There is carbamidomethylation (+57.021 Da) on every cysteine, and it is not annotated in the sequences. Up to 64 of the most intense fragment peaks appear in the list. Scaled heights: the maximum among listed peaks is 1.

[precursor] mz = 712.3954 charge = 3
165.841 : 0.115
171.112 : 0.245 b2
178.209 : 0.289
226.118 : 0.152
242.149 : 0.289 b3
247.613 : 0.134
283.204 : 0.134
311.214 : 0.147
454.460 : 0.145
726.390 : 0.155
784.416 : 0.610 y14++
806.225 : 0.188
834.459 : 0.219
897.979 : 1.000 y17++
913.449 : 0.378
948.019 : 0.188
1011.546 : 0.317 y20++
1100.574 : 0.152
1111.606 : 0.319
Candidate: IGAVGAVGYLTYLAGNAVRNR, probability 90%
PTMs: none | Chemical formula: C95H155N29O27 | Error: -0.2 ppm | Explained intensity: 48% | Neutral mass: 2134.164 Da

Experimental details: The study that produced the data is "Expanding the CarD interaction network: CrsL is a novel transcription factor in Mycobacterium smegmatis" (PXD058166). The sample is from Mycolicibacterium smegmatis. Conditions of this sample: material: cells; genotype: ApeB-FLAG; treatment: anhydrotetracycline induction; dose: 10 ng/mL anhydrotetracycline; time: stationary phase (24 h); medium: Middlebrook 7H9 with 0.2% glycerol and 0.05% Tween 80; extract: anti-FLAG immunoprecipitation eluate. Enzyme: trypsin. How were the spectra acquired? On Orbitrap Fusion Lumos, using HCD.